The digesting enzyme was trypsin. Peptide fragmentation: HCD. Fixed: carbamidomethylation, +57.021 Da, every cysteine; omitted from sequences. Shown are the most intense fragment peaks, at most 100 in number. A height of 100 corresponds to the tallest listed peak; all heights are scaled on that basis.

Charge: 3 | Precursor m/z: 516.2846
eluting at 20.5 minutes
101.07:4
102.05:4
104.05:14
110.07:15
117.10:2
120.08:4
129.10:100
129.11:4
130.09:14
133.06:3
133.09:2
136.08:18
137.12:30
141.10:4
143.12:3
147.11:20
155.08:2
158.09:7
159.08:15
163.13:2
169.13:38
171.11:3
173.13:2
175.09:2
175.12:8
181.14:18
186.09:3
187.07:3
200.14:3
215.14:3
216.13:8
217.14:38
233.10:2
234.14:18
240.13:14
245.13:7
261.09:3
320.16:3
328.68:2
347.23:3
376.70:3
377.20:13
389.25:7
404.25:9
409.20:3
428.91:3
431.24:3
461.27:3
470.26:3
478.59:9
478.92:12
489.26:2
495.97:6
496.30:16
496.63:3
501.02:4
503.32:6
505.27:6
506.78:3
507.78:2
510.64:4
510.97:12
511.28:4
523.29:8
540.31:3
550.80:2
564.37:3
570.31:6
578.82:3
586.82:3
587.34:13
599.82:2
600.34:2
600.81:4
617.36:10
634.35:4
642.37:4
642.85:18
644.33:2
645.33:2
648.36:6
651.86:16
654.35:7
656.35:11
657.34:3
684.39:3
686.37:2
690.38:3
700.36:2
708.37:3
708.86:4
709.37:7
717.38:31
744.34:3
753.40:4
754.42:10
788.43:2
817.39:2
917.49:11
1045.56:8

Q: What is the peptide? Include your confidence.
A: IMEKKYHNVGLSK (prob. 99%)

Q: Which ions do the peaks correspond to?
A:
102.05	imm. E
104.05	imm. M
110.07	imm. H
129.10	y1-H2O
130.09	y1-NH3
136.08	imm. Y
147.11	y1
216.13	y2-H2O
217.14	a2
234.14	y2
245.13	b2
347.23	y3
404.25	y4
478.59	y12 3+
478.92	y12 3+ iso1
503.32	y5
523.29	y9 2+
578.82	y10-NH3 2+
587.34	y10 2+
600.34	y6-NH3
600.81	b10 2+
617.36	y6
642.85	y11-H2O 2+
648.36	b11-H2O 2+
651.86	y11 2+
708.37	y12-H2O 2+
708.86	y12-NH3 2+
717.38	y12 2+
754.42	y7
917.49	y8
1045.56	y9